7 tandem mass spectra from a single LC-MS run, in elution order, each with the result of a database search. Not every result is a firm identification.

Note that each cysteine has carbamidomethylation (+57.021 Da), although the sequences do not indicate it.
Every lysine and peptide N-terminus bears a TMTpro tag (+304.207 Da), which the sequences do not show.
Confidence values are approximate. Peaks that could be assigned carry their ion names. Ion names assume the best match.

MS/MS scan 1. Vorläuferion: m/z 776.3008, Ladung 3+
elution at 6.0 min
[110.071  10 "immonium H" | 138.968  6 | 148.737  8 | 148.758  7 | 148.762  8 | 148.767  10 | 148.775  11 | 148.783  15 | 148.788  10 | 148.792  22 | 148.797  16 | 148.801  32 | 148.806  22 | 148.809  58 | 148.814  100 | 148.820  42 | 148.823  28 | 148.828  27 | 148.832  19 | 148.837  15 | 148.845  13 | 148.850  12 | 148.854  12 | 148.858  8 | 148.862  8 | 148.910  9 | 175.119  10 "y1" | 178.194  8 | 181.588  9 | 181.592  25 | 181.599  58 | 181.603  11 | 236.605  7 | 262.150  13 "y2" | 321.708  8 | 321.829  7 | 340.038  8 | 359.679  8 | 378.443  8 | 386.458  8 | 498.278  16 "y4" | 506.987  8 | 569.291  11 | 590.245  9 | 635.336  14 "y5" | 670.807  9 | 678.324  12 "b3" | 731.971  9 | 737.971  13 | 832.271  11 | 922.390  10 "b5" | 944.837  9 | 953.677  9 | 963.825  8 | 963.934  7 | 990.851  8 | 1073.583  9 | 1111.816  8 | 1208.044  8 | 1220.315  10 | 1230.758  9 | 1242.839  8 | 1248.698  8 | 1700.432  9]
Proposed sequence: EEDEDES[+79.9663]DEDDHHVSR
How sure: 0.90
Other contenders: none found
Share of listed intensity explained: 9%
Taxon: Mus musculus
Observed mass: 2325.881 Da

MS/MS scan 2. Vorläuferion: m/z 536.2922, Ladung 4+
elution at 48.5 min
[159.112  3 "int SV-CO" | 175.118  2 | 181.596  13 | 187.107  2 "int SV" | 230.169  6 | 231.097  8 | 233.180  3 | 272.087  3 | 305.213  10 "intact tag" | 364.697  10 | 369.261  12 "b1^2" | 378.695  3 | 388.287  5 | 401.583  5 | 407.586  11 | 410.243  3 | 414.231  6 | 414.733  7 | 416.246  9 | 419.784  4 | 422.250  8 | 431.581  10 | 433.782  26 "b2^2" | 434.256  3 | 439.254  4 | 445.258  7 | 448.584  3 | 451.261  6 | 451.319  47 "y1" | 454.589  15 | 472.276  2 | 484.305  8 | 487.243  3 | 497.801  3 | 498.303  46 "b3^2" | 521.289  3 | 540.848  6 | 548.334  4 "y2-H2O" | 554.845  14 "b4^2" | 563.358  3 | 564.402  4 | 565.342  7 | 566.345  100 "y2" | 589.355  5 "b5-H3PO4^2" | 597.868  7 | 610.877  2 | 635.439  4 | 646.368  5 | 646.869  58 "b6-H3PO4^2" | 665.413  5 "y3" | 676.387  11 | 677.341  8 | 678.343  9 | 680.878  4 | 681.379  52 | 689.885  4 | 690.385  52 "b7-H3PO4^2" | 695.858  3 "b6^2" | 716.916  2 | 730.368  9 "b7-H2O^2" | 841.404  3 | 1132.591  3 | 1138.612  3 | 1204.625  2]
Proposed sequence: KEELS[+79.9663]DSVDK
How sure: 0.99
Other contenders: none found
Share of listed intensity explained: 56%
Taxon: Mus musculus
Observed mass: 2141.140 Da

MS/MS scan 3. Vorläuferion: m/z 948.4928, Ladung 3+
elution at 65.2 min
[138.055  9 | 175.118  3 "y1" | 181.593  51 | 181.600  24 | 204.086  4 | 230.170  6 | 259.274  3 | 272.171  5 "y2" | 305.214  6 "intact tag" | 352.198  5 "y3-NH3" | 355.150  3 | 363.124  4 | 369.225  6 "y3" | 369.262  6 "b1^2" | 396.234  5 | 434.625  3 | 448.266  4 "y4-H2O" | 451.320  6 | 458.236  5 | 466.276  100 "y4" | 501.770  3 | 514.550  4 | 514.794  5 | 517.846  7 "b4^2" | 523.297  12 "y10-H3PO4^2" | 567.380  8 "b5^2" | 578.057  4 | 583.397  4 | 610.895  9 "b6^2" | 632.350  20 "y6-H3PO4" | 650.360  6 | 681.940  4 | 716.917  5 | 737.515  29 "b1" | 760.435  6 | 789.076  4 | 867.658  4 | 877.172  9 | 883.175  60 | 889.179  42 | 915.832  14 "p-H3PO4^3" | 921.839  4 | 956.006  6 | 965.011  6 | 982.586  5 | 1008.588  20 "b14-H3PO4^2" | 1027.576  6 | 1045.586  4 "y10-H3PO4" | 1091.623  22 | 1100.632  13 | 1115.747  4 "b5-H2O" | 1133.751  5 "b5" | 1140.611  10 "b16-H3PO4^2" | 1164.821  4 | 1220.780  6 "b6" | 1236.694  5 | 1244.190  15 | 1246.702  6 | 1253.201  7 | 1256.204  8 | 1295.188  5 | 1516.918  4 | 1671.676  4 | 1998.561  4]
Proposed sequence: KPLSVSPS[+79.9663]TDGLRSPS[+79.9663]PPPR
How sure: 0.35
Other contenders: KPLSVSPST[+79.9663]DGLRSPS[+79.9663]PPPR - 0.25; KPLSVSPS[+79.9663]TDGLRS[+79.9663]PSPPPR - 0.20; KPLSVSPST[+79.9663]DGLRS[+79.9663]PSPPPR - 0.15
Localization is not certain.
Observed mass: 2842.457 Da

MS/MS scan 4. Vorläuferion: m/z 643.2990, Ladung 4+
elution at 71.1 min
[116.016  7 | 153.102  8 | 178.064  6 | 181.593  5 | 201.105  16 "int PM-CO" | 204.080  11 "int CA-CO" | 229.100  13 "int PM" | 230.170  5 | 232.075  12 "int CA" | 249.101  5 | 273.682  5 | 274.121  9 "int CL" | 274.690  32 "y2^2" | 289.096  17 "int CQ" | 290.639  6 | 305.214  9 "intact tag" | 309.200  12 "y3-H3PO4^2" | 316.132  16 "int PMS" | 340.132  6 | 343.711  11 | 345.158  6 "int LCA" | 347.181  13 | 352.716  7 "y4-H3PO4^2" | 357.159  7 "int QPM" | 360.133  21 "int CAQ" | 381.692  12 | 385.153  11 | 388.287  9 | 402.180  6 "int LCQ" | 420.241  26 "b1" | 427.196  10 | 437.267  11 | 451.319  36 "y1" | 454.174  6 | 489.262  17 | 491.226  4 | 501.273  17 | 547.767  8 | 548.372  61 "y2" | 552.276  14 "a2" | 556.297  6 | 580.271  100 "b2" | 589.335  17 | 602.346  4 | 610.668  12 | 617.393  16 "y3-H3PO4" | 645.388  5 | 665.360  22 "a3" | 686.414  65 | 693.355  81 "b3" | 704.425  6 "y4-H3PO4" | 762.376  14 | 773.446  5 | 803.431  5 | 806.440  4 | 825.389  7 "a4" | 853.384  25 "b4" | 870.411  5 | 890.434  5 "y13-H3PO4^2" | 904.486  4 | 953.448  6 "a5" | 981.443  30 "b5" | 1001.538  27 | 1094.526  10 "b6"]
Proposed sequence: DCLCQLCAQPMSSS[+79.9663]PK
How sure: 0.99
Other contenders: none found
Share of listed intensity explained: 64%
Observed mass: 2569.167 Da

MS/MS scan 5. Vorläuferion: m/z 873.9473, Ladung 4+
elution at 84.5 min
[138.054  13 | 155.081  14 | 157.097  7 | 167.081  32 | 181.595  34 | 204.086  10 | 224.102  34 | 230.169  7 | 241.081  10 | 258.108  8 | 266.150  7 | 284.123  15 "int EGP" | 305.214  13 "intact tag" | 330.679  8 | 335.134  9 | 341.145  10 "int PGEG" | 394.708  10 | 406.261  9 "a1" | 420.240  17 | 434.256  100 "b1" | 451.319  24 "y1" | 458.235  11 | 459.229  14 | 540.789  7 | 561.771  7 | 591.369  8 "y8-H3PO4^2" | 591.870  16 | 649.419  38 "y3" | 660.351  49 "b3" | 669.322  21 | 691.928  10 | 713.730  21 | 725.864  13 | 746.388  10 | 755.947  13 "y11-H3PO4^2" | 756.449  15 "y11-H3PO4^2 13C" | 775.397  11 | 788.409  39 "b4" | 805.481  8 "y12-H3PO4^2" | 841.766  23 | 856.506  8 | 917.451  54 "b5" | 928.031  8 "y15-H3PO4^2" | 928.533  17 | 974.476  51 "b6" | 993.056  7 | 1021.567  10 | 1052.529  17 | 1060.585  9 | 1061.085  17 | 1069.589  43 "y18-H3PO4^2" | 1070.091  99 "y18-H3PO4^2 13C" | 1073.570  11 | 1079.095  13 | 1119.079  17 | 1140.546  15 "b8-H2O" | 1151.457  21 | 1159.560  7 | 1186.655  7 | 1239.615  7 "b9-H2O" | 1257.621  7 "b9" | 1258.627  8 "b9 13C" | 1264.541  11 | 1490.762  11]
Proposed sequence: EPEQEGPSVPGEGSTVESLPRPLS[+79.9663]PTK
How sure: 0.85
Other contenders: something unlisted - 0.15
Share of listed intensity explained: 53%
Taxon: Mus musculus
Observed mass: 3491.760 Da

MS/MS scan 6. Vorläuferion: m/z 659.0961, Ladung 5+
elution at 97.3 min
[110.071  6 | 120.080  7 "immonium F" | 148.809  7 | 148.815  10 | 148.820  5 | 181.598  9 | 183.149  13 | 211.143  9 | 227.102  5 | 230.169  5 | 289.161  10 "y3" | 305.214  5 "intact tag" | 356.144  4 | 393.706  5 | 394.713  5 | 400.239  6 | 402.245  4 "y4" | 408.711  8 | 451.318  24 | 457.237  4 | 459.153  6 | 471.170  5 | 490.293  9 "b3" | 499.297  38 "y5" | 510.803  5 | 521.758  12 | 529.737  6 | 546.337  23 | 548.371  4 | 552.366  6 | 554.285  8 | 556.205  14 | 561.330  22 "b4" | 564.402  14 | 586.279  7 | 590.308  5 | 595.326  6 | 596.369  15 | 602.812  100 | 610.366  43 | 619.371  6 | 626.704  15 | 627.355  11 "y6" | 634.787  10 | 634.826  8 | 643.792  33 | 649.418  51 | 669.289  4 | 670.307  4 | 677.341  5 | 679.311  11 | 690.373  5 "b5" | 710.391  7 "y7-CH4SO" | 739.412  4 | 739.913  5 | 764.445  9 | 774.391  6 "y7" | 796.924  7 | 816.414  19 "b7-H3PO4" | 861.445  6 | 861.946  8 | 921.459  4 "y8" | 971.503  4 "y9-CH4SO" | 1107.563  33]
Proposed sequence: AGGAES[+79.9663]GPEEDALSLGAEACNFM[+15.9949]QPLGGR
How sure: 0.90
Other contenders: none found
Share of listed intensity explained: 20%
Taxon: Mus musculus
Observed mass: 3290.444 Da

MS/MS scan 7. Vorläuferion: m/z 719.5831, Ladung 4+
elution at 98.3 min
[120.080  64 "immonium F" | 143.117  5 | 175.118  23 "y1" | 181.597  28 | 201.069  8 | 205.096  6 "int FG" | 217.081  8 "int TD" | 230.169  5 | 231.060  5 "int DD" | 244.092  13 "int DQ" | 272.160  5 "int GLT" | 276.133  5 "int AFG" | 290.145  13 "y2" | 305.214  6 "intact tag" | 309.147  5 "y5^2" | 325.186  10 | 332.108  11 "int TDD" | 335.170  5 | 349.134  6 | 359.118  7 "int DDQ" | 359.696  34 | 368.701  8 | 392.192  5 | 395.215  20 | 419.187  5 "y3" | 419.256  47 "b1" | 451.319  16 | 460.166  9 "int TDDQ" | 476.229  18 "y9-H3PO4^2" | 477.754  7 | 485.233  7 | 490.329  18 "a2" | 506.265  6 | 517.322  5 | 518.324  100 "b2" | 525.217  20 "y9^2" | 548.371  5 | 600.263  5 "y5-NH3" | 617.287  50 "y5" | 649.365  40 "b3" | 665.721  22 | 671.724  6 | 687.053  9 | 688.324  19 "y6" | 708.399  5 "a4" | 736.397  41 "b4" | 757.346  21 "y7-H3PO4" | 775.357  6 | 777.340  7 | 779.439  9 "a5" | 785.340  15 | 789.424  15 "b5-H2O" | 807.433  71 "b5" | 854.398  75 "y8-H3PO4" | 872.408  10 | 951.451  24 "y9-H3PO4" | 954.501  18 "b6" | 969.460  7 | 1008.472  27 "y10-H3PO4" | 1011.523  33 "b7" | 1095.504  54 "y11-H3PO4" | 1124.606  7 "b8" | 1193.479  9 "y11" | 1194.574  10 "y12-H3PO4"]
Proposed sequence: NVMSAFGLTDDQVSGPPS[+79.9663]APTEDR
How sure: 0.99
Other contenders: none found
Share of listed intensity explained: 78%
Taxon: Mus musculus
Observed mass: 2874.303 Da

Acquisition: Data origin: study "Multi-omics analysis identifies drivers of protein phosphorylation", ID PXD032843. The specimen is from Mus musculus. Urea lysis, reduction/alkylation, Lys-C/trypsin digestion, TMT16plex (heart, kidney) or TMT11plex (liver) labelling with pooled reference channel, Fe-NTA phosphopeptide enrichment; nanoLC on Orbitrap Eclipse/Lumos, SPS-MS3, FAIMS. Sample details: strain: Collaborative Cross strains (mixed in multiplex); material: heart; treatment: fasted 6 hours; extract: Fe-NTA phosphopeptide enrichment; multiplexed samples: male and female mice of 58 Collaborative Cross strains plus pooled reference. The proteins were cleaved with trypsin. Fragmentation technique: HCD.